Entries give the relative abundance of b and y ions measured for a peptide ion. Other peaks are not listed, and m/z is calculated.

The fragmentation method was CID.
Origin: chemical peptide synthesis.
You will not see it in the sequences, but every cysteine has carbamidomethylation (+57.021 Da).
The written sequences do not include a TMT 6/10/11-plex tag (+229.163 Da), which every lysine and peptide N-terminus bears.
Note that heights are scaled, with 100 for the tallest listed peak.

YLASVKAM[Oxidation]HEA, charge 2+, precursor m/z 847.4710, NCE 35
802.947 Th, 100.0 b(10)^2+
738.426 Th, 36.0 b(9)^2+
393.234 Th, 16.0 b(1)
506.318 Th, 16.0 b(2)
577.355 Th, 16.0 b(3)
1120.713 Th, 14.0 b(6)
664.387 Th, 12.0 b(4)
931.487 Th, 12.0 y(6)
1117.587 Th, 12.0 y(8)
763.455 Th, 11.0 b(5)
669.896 Th, 10.0 b(8)^2+
1188.624 Th, 10.0 y(9)
1191.750 Th, 10.0 b(7)
356.156 Th, 8.0 y(3)
1301.708 Th, 8.0 y(10)
1338.786 Th, 8.0 b(8)
560.860 Th, 7.0 b(6)^2+
596.379 Th, 7.0 b(7)^2+
1030.555 Th, 6.0 y(7)
503.192 Th, 4.0 y(4)
574.229 Th, 4.0 y(5)
651.358 Th, 3.0 y(10)^2+
1475.844 Th, 3.0 b(9)
515.781 Th, 1.0 y(7)^2+
559.297 Th, 1.0 y(8)^2+
594.816 Th, 1.0 y(9)^2+

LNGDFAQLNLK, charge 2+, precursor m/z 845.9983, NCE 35
629.346 Th, 100.0 b(4)
1062.651 Th, 68.0 y(7)
376.276 Th, 30.0 y(1)
603.403 Th, 30.0 y(3)
975.510 Th, 25.0 b(7)
716.487 Th, 24.0 y(4)
776.414 Th, 23.0 b(5)
489.360 Th, 19.0 y(2)
1348.742 Th, 19.0 y(10)
1202.637 Th, 18.0 b(9)
915.582 Th, 17.0 y(6)
1315.721 Th, 16.0 b(10)
1088.594 Th, 15.0 b(8)
343.254 Th, 13.0 b(1)
457.297 Th, 11.0 b(2)
1234.699 Th, 11.0 y(9)
514.319 Th, 5.0 b(3)
458.295 Th, 4.0 y(6)^2+
1177.678 Th, 4.0 y(8)
531.829 Th, 3.0 y(7)^2+
674.875 Th, 2.0 y(10)^2+
847.451 Th, 2.0 b(6)

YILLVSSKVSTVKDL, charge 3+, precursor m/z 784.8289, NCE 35
924.085 Th, 100.0 y(13)^2+
732.486 Th, 82.6 b(4)
980.627 Th, 78.3 y(14)^2+
761.466 Th, 69.6 y(10)^2+
731.476 Th, 65.2 b(9)^2+
619.402 Th, 56.5 b(3)
811.000 Th, 56.5 y(11)^2+
891.535 Th, 56.5 y(6)
506.318 Th, 47.8 b(2)
393.234 Th, 43.5 b(1)
681.942 Th, 43.5 b(8)^2+
831.554 Th, 43.5 b(5)
867.542 Th, 43.5 y(12)^2+
703.455 Th, 39.1 y(4)
717.950 Th, 39.1 y(9)^2+
990.603 Th, 34.8 y(7)
604.387 Th, 26.1 y(3)
674.434 Th, 21.7 y(8)^2+
774.992 Th, 17.4 b(10)^2+
804.503 Th, 17.4 y(5)
918.586 Th, 17.4 b(6)
875.050 Th, 13.0 b(12)^2+
825.516 Th, 8.7 b(11)^2+
1521.925 Th, 8.7 y(10)
1005.618 Th, 4.3 b(7)
1053.679 Th, 4.3 b(13)^2+